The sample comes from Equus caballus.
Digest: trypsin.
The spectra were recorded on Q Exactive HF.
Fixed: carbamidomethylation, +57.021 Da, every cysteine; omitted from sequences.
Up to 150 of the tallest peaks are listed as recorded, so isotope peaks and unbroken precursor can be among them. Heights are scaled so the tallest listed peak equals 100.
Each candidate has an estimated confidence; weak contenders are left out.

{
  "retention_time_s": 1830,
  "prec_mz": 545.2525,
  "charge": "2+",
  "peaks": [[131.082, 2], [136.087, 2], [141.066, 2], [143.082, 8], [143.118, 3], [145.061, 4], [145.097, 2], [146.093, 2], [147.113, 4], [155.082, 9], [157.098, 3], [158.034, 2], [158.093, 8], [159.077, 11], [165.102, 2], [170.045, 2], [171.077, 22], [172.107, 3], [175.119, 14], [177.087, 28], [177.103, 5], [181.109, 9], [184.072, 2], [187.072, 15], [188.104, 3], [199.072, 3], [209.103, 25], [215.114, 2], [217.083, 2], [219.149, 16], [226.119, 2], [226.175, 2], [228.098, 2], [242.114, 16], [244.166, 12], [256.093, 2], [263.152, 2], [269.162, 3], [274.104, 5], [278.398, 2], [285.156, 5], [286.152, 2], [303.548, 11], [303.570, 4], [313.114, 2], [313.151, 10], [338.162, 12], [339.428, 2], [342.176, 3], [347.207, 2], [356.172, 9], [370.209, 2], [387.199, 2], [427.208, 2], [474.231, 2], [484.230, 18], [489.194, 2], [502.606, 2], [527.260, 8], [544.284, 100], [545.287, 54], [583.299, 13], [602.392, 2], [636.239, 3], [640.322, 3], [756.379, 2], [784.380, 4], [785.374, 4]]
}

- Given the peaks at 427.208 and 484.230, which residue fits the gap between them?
  With a residue mass of 57.021, glycine (G) matches the gap of 57.022.

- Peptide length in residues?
  Number of residues: 12.

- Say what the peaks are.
  177.087 [y2+]; 209.103 [b2+]; 356.172 [b3+]; 427.208 [b4+]; 484.230 [b5+]; 583.299 [b6+]; 640.322 [b7+]; 784.380 [b9+]; 159.077 [y2-H2O+]; 489.194 [y6-H2O+]; 338.162 [b3-H2O+]; 181.109 [a2+]; 756.379 [a9+]; 256.093 [int SGE-H2O]; 274.104 [int SGE]; 285.156 [int AGVG]

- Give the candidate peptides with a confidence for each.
  HAFAGVGSGESA
Confidence: 99%
Other possibilities: none in contention

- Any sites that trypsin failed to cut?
  No, none.

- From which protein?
  Alpha-2-HS-glycoprotein (AHSG, A0A5F5Q0V8), residues 314 to 325.

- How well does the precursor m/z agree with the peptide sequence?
  m/z (calc) = 545.2516; error = +1.6 ppm.